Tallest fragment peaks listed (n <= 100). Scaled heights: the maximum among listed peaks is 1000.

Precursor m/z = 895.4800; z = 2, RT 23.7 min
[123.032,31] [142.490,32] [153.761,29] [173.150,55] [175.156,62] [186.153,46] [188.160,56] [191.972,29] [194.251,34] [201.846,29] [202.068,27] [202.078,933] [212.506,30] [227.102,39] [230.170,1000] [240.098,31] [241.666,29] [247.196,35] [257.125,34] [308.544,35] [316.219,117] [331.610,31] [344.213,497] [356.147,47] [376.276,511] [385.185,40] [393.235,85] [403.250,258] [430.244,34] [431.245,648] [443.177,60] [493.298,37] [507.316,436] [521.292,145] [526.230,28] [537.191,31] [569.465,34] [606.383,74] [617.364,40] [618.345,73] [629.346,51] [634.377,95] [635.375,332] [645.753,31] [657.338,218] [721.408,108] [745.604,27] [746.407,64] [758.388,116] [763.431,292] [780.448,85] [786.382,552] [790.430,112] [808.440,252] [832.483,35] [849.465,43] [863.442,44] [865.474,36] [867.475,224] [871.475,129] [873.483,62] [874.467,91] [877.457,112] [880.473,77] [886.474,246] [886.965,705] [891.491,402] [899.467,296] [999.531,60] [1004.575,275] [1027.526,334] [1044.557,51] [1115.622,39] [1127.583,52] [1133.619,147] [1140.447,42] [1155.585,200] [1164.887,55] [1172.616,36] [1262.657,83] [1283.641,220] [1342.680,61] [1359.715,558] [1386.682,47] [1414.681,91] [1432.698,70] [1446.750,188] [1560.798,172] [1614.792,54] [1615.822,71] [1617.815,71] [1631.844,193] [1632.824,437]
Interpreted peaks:
| m/z | ion |
|---|---|
| 376.276 | y1 |
| 507.316 | y2 |
| 635.375 | y3 |
| 763.431 | y4 |
| 891.491 | y5 |
| 1004.575 | y6 |
| 1133.619 | y7 |
| 1262.657 | y8 |
| 1359.715 | y9 |
| 1446.750 | y10 |
| 344.213 | b1 |
| 431.245 | b2 |
| 657.338 | b4 |
| 786.382 | b5 |
| 899.467 | b6 |
| 1027.526 | b7 |
| 1155.585 | b8 |
| 1283.641 | b9 |
| 1414.681 | b10 |
| 617.364 | y3-H2O |
| 618.345 | y3-NH3 |
| 746.407 | y4-NH3 |
| 874.467 | y5-NH3 |
| 1342.680 | y9-NH3 |
| 316.219 | a1 |
| 403.250 | a2 |
| 629.346 | a4 |
| 758.388 | a5 |
| 871.475 | a6 |
| 999.531 | a7 |
| 1127.583 | a8 |
| 1386.682 | a10 |
| 886.474 | precursor-H2O 2+ |
| 886.965 | precursor-NH3 2+ |
| 227.102 | internal PE |
| 257.125 | internal QQ |
| 356.147 | internal PEE |
| 385.185 | internal QQQ |
| 443.177 | internal SPEE |
| 230.170 | cleaved tag |
Putative peptide: (+229.16)-NSPEEIQQQMK(+229.16), probability 99%
Theoretical neutral mass: 1788.9446 Da
Matched intensity: 67%
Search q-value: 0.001
Stretches of unproven order: none

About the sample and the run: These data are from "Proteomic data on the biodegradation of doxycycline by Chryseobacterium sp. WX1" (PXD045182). The material is from Chryseobacterium sp. P567. Conditions of this sample: strain: WX1; material: cells; time: 24 h; medium: doxycycline degradation medium. The sample was digested using trypsin. Instrument and fragmentation method: Orbitrap Exploris 480, HCD.